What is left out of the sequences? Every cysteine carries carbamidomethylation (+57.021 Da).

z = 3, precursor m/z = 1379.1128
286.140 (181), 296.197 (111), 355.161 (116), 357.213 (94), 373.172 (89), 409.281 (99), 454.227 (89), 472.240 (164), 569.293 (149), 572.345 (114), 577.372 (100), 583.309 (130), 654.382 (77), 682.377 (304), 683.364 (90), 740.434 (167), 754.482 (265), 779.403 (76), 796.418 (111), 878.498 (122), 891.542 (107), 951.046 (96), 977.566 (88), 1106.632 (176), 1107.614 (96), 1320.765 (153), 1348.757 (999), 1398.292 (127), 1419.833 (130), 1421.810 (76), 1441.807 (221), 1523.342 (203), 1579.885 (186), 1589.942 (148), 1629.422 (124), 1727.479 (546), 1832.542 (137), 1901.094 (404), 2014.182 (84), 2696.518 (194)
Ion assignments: 754.482 -> y7, 891.542 -> y8, 1106.632 -> y10, 1320.765 -> y12, 1419.833 -> y13, 1589.942 -> y15, 1901.094 -> y18, 951.046 -> y18(2+), 2014.182 -> y19, 2696.518 -> y26, 1348.757 -> y26(2+), 1398.292 -> y27(2+), 1441.807 -> y28(2+), 1523.342 -> y29(2+), 1579.885 -> y30(2+), 1629.422 -> y31(2+), 1727.479 -> y33(2+), 1832.542 -> y35(2+), 286.140 -> b3, 472.240 -> b5, 569.293 -> b6, 682.377 -> b7, 878.498 -> b9, 977.566 -> b10, 454.227 -> b5-18, 1421.810 -> b14-18, 654.382 -> a7, 296.197 -> int PVV, 373.172 -> int ADVS, 409.281 -> int IPVV, 572.345 -> int PVVLY
Call: VADVSPIPVVLYSVPANTGLELPVDAVVTLSQHPNIIGLK
Confidence: medium, 75%
Runners-up: VADSVPIPVVLYSVPANTGLELPVDAVVTLSQHPNIIGLK (very low, 10%)

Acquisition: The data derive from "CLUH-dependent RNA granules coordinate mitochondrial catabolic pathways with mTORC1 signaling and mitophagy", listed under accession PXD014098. Sample organism: Mus musculus. Conditions of this sample: material: primary hepatocytes; genotype: liver-specific Cluh knockout. Digestion was done with trypsin. Peptides were fragmented with HCD and the spectra were recorded on Q Exactive.